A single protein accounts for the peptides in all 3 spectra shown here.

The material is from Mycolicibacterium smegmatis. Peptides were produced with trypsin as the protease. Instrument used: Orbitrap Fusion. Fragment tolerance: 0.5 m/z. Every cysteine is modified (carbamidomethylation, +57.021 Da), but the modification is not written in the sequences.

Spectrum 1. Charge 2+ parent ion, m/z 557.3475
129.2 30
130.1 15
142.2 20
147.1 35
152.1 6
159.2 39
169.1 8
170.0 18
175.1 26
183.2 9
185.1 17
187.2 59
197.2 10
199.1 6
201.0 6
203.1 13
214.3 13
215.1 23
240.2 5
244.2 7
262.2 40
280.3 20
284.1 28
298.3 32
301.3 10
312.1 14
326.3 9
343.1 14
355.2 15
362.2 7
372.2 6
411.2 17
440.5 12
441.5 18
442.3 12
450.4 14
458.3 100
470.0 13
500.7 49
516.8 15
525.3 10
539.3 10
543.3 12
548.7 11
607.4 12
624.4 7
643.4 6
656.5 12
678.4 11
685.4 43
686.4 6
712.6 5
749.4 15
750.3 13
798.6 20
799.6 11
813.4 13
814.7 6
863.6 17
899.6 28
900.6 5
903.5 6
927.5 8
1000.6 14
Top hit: ITTIKVPVDK [confident, 99%]
Ion assignments:
* 147.1 = y1
* 262.2 = y2
* 458.3 = y4
* 685.4 = y6
* 798.6 = y7
* 899.6 = y8
* 450.4 = y8²⁺
* 1000.6 = y9
* 500.7 = y9²⁺
* 215.1 = b2
* 656.5 = b6
* 129.2 = y1-H2O
* 244.2 = y2-H2O
* 197.2 = b2-H2O
* 298.3 = b3-H2O
* 411.2 = b4-H2O
* 187.2 = a2
* 539.3 = y5-H2O or b5-H2O
* 686.4 = y6 13C
* 799.6 = y7 13C
* 900.6 = y8 13C

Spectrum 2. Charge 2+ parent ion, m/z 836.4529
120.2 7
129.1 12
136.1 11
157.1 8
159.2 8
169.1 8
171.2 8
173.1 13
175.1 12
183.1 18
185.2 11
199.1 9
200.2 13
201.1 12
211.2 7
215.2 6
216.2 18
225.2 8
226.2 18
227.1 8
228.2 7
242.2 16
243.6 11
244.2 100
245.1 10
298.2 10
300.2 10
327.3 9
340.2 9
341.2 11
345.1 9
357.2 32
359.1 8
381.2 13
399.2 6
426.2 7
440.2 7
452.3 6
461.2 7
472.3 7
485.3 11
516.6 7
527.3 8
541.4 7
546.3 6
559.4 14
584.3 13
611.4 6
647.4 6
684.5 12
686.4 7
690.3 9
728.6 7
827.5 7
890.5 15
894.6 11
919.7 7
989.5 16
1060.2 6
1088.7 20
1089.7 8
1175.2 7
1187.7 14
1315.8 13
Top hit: NEIQVVVTVMSLDPK [confident, 99%]
Ion assignments:
* 359.1 = y3
* 472.3 = y4
* 559.4 = y5
* 690.3 = y6
* 890.5 = y8
* 989.5 = y9
* 1088.7 = y10
* 1187.7 = y11
* 1315.8 = y12
* 357.2 = b3
* 485.3 = b4
* 584.3 = b5
* 129.1 = y1-H2O
* 341.2 = y3-H2O
* 541.4 = y5-H2O
* 340.2 = b3-NH3
* 216.2 = a2
* 226.2 = y2-H2O or b2-H2O
* 244.2 = y2 or b2
* 827.5 = precursor-H2O²⁺
* 1089.7 = y10 13C

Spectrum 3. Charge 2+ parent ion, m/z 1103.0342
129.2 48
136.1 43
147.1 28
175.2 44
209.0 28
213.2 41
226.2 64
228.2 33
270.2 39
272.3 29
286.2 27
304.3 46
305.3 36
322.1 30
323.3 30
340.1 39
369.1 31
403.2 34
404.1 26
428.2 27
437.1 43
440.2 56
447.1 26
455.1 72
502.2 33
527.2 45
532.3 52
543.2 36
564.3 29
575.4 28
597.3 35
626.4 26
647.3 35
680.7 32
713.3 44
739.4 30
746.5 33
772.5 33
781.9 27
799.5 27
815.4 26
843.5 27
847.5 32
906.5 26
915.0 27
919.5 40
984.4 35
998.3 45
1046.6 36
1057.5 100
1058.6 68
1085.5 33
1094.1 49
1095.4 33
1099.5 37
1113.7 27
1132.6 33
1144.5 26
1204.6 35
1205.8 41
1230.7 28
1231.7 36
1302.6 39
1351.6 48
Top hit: NPKDHFDFFPLTVDVEER [confident, 99%]
Ion assignments:
* 175.2 = y1
* 304.3 = y2
* 532.3 = y4
* 647.3 = y5
* 746.5 = y6
* 847.5 = y7
* 1057.5 = y9
* 1204.6 = y10
* 1351.6 = y11
* 340.1 = b3
* 455.1 = b4
* 739.4 = b6
* 286.2 = y2-H2O
* 322.1 = b3-H2O
* 437.1 = b4-H2O
* 575.4 = b5-NH3
* 984.4 = b8-NH3
* 564.3 = a5
* 1094.1 = precursor-H2O²⁺
* 1058.6 = y9 13C

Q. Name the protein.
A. Polyribonucleotide nucleotidyltransferase (pnp, A0QVQ5).

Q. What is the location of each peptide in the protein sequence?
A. NPKDHFDFFPLTVDVEER (61-78), NEIQVVVTVMSLDPK (121-135), ITTIKVPVDK (594-603).

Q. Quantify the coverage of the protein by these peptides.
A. 43 of 763 residues; coverage 6%.